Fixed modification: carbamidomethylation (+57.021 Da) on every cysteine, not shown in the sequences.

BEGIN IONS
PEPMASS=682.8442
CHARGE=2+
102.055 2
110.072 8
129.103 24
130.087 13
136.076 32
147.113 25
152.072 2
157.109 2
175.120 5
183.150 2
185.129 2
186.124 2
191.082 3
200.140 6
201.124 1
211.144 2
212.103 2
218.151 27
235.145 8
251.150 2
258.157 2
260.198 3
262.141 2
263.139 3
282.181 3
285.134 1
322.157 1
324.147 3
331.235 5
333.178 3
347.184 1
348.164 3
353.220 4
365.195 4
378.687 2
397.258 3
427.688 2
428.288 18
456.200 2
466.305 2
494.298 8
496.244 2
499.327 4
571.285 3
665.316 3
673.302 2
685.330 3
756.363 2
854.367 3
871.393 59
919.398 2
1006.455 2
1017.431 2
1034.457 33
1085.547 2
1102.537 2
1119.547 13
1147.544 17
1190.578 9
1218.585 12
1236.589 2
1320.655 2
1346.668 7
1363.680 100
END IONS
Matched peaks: y1 +K = 147.113; y2 +A = 218.151; y3 +L = 331.235; y4 +Y = 494.298; b2 +RT = 258.157; b5 +PSE = 571.285; b6 +N = 685.330; b7 +A = 756.363; b7^2 = 378.687; b8 +D = 871.393; b9 +Y = 1034.457; b10 +L = 1147.544; b11 +A = 1218.585; y1-H2O = 129.103; y1-NH3 = 130.087; y2-H2O = 200.140; y2-NH3 = 201.124; y11-H2O = 1190.578; b8-NH3 = 854.367; b8-NH3^2 = 427.688; b9-NH3 = 1017.431; a10 = 1119.547; int(LA) = 185.129; E immonium = 102.055; Y immonium = 136.076
Proposed sequence: RTPSENADYLAK, 0.99
Calculated mass: 1363.6732 Da; Precursor mass error: +0.5 ppm; Cleavages seen: 8 of 11; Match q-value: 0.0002; Protein: Enolase (eno1, A0ABY3YS50); Residues: 272-283; Precursor neutral mass: 1363.674 Da; Stretches of unproven order: R1-T2, P3-E5

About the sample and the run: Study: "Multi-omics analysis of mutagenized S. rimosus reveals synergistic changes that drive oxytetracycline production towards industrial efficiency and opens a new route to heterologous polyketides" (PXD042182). Sample origin: Streptomyces rimosus subsp. rimosus. Conditions of this sample: material: cells. Digestion protease: trypsin. Tandem mass spectra were obtained on Q Exactive HF. Note that fragments of known charge are reported as if singly charged.